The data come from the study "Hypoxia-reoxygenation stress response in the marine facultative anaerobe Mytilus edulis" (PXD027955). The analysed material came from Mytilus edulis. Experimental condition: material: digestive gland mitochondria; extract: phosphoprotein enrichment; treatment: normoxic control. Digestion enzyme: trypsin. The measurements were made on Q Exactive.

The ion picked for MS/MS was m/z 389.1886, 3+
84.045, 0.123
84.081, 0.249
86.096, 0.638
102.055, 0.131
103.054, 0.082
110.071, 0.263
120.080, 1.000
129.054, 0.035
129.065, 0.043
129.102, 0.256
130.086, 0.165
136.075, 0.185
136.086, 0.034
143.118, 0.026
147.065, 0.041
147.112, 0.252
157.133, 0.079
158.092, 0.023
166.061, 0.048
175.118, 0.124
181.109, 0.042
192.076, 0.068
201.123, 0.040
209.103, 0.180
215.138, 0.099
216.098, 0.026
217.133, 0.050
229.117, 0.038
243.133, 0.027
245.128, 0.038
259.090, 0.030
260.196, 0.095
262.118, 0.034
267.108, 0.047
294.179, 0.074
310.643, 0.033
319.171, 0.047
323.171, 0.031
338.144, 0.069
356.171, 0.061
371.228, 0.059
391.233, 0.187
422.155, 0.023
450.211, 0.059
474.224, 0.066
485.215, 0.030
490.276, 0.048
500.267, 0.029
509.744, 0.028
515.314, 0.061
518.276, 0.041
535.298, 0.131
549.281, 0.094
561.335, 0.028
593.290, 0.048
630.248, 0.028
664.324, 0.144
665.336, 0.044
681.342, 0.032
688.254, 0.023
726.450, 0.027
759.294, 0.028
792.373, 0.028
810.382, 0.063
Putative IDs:
  FAHEYEELK - confident, 99%
PTMs: none; Calculated mass: 1164.5451 Da; Error: -1.0 ppm; Bonds covered: 7 of 8; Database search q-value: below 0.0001; Protein match: Protein-tyrosine-phosphatase (MEDL_45796, A0A8S3TI27); Position in protein: 432-440
Peak assignments:
m/z 84.045: imm E-H2O
m/z 84.081: imm K-NH3
m/z 86.096: imm L/I
m/z 102.055: imm E
m/z 110.071: imm H
m/z 120.080: imm F
m/z 129.102: y1-H2O
m/z 130.086: y1-NH3
m/z 136.075: imm Y
m/z 147.112: y1
m/z 181.109: internal AH-CO
m/z 209.103: internal AH
m/z 215.138: internal EL-CO
m/z 243.133: internal EL
m/z 259.090: internal EE
m/z 260.196: y2
m/z 267.108: internal HE
m/z 338.144: internal AHE
m/z 356.171: b3
m/z 371.228: y3-H2O
m/z 422.155: internal EYE
m/z 474.224: y7++
m/z 485.215: b4
m/z 500.267: y4-H2O
m/z 509.744: y8++
m/z 518.276: y4
m/z 681.342: y5
m/z 792.373: y6-H2O
m/z 810.382: y6